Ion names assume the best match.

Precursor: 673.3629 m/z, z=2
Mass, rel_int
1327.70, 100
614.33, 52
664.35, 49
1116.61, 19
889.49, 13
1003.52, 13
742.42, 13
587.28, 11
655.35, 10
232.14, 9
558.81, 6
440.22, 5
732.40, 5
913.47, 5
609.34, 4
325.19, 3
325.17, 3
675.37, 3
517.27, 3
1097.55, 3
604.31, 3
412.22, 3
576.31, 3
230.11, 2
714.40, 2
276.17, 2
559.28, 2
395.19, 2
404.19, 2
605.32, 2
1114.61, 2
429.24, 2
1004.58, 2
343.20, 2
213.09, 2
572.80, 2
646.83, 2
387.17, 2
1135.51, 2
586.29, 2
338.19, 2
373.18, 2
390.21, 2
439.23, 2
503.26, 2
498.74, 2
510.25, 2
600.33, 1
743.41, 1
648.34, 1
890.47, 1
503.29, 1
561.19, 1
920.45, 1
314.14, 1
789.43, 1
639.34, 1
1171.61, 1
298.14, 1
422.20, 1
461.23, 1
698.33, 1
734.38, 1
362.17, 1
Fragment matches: y2 +GR 232.14 | y4 +GD 404.19 | y5 +L 517.27 | y6 +P 614.33 | y7 +K 742.42 | y8 +F 889.49 | y9 +N 1003.52 | y10 +L 1116.61 | y10^2+ 558.81 | y11^2+ +T 609.34 | b2 +QT 230.11 | b3 +L 343.20 | b5 +NF 604.31 | b6 +K 732.40 | b10 1114.61 | b11 +G 1171.61 | y4-17 387.17 | y11-18^2+ 600.33 | b2-17 213.09 | b3-18 325.19 | b4-18 439.23 | b4-17 440.22 | b5-18 586.29 | b5-17 587.28 | b6-18 714.40 | b10-17 1097.55 | a5 576.31 | prec-18^2+ 664.35 | internal FK 276.17 | internal NFK 390.21 | internal LNFK 503.29
Putative peptide: QTLNFKPLGDGR
Confidence: 0.99
Modifications: none
Elemental formula: C59H96N18O18
Error: -2.8 ppm
Bonds covered: 10 of 11
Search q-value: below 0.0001
Protein's organism: Caulobacter vibrioides
Measured neutral mass: 1344.711 Da
Order taken from the database: G9-D10

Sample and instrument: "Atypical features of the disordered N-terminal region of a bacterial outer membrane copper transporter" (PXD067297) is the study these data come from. The sample comes from Caulobacter vibrioides NA1000. Sample details: strain: NA1000; medium: PYE. The peptides come from proteins digested with trypsin. Tandem mass spectra were obtained on timsTOF Pro.